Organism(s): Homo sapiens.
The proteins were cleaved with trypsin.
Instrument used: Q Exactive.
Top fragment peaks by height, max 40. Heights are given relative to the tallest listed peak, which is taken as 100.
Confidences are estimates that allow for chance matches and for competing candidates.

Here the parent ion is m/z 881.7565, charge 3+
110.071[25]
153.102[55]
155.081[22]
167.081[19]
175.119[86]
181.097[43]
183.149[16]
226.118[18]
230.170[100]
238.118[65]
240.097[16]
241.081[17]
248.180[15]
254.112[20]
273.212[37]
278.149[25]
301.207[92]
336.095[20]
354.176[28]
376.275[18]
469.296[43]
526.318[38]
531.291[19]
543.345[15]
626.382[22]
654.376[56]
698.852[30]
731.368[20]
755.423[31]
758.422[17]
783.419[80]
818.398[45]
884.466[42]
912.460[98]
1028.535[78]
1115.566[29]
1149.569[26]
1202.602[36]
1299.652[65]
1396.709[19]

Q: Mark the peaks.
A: 175.119: y(1) +R, 531.291: y(4) +QLD, 731.368: y(6) +AE, 818.398: y(7) +S, 1028.535: y(9) +PL, 1115.566: y(10) +S, 1202.602: y(11) +S, 1299.652: y(12) +P, 1396.709: y(13) +P, 698.852: y(13)++, 301.207: b(1) +(tmt)-A, 469.296: b(3) +PA, 526.318: b(4) +G, 654.376: b(5) +Q, 783.419: b(6) +E, 912.460: b(7) +E, 1149.569: b(10)-H3PO4, 273.212: a(1), 626.382: a(5), 755.423: a(6), 884.466: a(7), 155.081: int PG, 226.118: int PAG, 336.095: int PGT(ph), 354.176: int PAGQ, 230.170: tag ion

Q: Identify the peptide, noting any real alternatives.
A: (tmt)-APAGQEEPGT(ph)PPSSPLSAEQLDR
Probability correct: 99%

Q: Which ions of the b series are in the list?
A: b1, b3, b4, b5, b6 and b7.

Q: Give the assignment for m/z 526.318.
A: m/z 526.318 is due to b(4), that is, the first 4 residues (APAG), charge 1+.

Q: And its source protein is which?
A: Uracil-DNA glycosylase (UNG, P13051), residues 51 to 73.

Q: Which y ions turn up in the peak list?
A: y1, y4, y6, y7, y9, y10, y11, y12 and y13.